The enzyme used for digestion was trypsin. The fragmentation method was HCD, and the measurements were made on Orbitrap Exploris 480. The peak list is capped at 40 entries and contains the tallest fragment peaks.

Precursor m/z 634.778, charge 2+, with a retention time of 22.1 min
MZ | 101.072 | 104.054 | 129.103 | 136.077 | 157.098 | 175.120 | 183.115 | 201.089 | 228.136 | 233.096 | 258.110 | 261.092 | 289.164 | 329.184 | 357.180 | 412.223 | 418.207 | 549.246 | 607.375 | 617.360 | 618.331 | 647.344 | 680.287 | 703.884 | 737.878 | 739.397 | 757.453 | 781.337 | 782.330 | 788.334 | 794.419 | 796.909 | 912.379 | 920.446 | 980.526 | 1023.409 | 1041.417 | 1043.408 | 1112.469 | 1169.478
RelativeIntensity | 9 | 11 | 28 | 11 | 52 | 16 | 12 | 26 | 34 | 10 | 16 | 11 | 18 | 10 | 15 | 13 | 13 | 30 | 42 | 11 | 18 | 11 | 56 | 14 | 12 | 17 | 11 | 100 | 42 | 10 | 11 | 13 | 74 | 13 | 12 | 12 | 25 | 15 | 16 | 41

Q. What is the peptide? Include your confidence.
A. VGAEMTMMENR
P(correct): 99%

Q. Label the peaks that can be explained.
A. 104.05 immonium M | 129.10 a2 | 157.10 b2 | 175.12 y1 | 201.09 int AE | 228.14 b3 | 233.10 int MT | 258.11 int GAE | 261.09 int EM | 289.16 y2 | 329.18 a4 | 357.18 b4 | 418.21 y3 | 549.25 y4 | 680.29 y5 | 781.34 y6 | 912.38 y7 | 1023.41 y8-H2O | 1041.42 y8 | 1112.47 y9 | 1169.48 y10

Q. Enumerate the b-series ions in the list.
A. b2, b3 and b4.

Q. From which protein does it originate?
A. Adenylyl-sulfate reductase subunit alpha (aprA, A0A4P6HRV0, Solidesulfovibrio carbinolicus), residues 267 to 277.

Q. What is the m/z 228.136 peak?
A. Identity of m/z 228.136: b3 - the first 3 residues (VGA), charge 1+.